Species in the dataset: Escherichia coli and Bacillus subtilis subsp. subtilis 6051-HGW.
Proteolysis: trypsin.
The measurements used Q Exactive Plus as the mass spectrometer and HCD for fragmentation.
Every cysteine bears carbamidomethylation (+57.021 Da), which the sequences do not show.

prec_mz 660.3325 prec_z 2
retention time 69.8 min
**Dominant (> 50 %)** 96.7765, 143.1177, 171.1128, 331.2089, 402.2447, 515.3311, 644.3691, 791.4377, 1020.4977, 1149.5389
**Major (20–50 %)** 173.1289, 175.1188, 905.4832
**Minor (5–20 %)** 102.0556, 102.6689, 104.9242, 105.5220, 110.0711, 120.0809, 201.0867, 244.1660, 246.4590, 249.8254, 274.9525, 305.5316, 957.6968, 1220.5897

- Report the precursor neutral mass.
  Computed: 1318.650 Da. Method: (m/z − 1.00728) × 2.

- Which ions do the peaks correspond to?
  175.1188	y_1
331.2089	y_3
402.2447	y_4
515.3311	y_5
644.3691	y_6
791.4377	y_7
905.4832	y_8
1020.4977	y_9
1149.5389	y_10
1220.5897	y_11
171.1128	b_2
143.1177	a_2
201.0867	int. AE
102.0556	imm E
120.0809	imm F

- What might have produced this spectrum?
  VAEDNFEIAGVR, 99%

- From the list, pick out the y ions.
  y1, y3, y4, y5, y6, y7, y8, y9, y10 and y11.

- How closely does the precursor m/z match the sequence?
  Calculated m/z 660.3331 implies an error of -1.0 ppm.